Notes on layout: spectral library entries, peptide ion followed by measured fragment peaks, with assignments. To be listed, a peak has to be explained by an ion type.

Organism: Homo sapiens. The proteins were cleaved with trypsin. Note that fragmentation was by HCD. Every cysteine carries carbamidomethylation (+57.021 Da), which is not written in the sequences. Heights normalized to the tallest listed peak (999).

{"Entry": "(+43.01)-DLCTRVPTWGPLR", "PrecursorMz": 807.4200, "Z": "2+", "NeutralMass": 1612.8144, "data": [[133.042,58,"imm C(cam)"],[158.092,54,"y1-NH3"],[159.091,59,"imm W"],[175.119,597,"y1"],[272.125,43,"b2"],[288.203,53,"y2"],[368.229,50,"y3-NH3"],[425.249,136,"y4-NH3"],[689.310,48,"b5"],[728.396,999,"y12++"],[798.896,306,"prec-NH3++"],[799.397,421,"prec-NH3++ iso1"],[826.457,470,"y7"],[925.519,162,"y8"],[1064.606,45,"y9-NH3"],[1165.640,70,"y10-NH3"],[1229.559,67,"b10"],[1439.695,60,"b12"]]}
Posterior probability: 90%